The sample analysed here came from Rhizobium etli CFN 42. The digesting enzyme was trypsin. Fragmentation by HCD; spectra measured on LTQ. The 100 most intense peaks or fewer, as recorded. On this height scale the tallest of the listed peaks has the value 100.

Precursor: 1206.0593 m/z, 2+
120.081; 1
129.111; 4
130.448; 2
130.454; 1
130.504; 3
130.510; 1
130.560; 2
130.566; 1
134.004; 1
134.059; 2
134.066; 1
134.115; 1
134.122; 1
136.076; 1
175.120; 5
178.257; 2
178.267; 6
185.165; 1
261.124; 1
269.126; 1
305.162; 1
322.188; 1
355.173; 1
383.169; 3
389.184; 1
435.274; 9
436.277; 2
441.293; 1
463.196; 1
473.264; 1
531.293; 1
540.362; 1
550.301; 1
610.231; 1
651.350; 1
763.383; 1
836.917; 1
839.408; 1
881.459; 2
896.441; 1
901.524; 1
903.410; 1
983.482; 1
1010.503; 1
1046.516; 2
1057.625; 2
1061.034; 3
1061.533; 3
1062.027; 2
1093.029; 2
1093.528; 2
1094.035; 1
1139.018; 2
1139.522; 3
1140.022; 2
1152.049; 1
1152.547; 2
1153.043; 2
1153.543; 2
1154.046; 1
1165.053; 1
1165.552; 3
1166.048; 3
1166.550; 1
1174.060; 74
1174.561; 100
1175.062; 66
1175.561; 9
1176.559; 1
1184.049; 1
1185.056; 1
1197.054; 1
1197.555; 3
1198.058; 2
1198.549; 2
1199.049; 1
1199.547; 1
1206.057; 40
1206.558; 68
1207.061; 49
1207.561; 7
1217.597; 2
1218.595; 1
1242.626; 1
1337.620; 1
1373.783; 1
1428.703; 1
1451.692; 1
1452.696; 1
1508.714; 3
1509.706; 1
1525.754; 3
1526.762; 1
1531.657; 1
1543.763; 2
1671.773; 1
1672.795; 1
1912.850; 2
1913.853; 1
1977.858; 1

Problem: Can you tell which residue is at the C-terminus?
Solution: R (arginine).

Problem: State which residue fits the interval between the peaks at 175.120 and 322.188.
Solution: Gap of 147.068 observed, consistent with residue mass 147.068 for phenylalanine (F).

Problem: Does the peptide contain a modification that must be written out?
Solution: Yes. The peptide carries the following: cyclisation to pyroglutamate on the N-terminus and oxidation on M5.

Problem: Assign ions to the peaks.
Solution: 1174.561 [precursor-CH4SO(2+) M+1], 1174.060 [precursor-CH4SO(2+)], 1206.558 [precursor(2+) M+1], 1175.062 [precursor-CH4SO(2+) M+2], 1207.061 [precursor(2+) M+2], 1206.057 [precursor(2+)], 1175.561 [precursor-CH4SO(2+) M+3], 435.274 [y3], 1207.561 [precursor(2+) M+3], 175.120 [y1], 1197.555 [precursor-NH3(2+)], 1061.533 [y18-CH4SO(2+) M+1], 383.169 [b3], 1061.034 [y18-CH4SO(2+)], 1508.714 [y13], 1093.528 [y18(2+) M+1], 1198.058 [precursor-NH3(2+) M+1], 1198.549 [precursor-NH3(2+) M+2], 436.277 [y3 M+1], 1912.850 [b17-CH4SO], 1062.027 [y18-CH4SO(2+) M+2], 1093.029 [y18(2+)], 881.459 [y7], 1197.054 [precursor-H2O(2+)], 1199.049 [precursor-NH3(2+) M+3], 1913.853 [b17-CH4SO M+1], 305.162 [y2-NH3], 136.076 [immonium Y], 1509.706 [y13 M+1], 1451.692 [y12], 1671.773 [y14], 1010.503 [y8], 322.188 [y2], 1094.035 [y18(2+) M+2], 903.410 [b7], 839.408 [b7-CH4SO], 550.301 [y4], 463.196 [b4-NH3], 651.350 [y5], 1452.696 [y12 M+1], 1337.620 [y11-NH3], 610.231 [b5-NH3], 120.081 [immonium F], 355.173 [a3]

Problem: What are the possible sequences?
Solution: [Gln->pyro-Glu]-QDRPM[Oxidation]LYGPTNEEMVTDIFR
Chance of being right: 99%
Also possible: none close

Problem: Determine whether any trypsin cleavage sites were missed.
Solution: No, none.